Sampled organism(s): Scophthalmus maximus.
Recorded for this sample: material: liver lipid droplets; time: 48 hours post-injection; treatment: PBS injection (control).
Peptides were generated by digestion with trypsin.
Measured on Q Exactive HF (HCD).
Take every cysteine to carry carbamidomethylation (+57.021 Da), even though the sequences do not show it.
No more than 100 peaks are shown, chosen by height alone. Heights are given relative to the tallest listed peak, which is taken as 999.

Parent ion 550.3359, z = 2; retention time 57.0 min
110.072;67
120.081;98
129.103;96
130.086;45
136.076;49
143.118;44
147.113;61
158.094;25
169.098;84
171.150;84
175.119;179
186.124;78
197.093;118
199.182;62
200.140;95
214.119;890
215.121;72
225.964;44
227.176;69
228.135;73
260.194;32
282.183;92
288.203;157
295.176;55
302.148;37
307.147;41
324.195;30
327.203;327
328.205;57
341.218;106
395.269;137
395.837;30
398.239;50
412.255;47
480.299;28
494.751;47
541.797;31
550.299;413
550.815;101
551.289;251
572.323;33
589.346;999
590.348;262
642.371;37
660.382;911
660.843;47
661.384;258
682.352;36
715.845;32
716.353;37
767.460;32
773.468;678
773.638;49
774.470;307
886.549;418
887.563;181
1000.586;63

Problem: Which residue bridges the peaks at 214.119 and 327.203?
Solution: Taking the difference yields 113.084, in agreement with leucine or isoleucine (L/I), residue mass 113.084.

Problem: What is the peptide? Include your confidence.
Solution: VNLLAPGFIR - 0.99

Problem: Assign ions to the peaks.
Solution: y(1) at 175.119 | y(2) at 288.203 | y(5) at 589.346 | y(5) 2+ at 295.176 | y(6) at 660.382 | y(7) at 773.468 | y(8) at 886.549 | y(9) at 1000.586 | b(2) at 214.119 | b(3) at 327.203 | y(1)-NH3 at 158.094 | y(5)-NH3 at 572.323 | b(2)-NH3 at 197.093 | a(2) at 186.124 | int AP at 169.098 | int LL-CO at 199.182 | int NL-CO at 200.140 | int LL at 227.176 | int NL at 228.135 | int LAP at 282.183 | int PGF at 302.148 | int NLL at 341.218 | int NLLA at 412.255 | F immonium at 120.081 | b(2) isotope at 215.121 | b(3) isotope at 328.205 | y(5) isotope at 590.348 | y(6) isotope at 661.384 | y(7) isotope at 774.470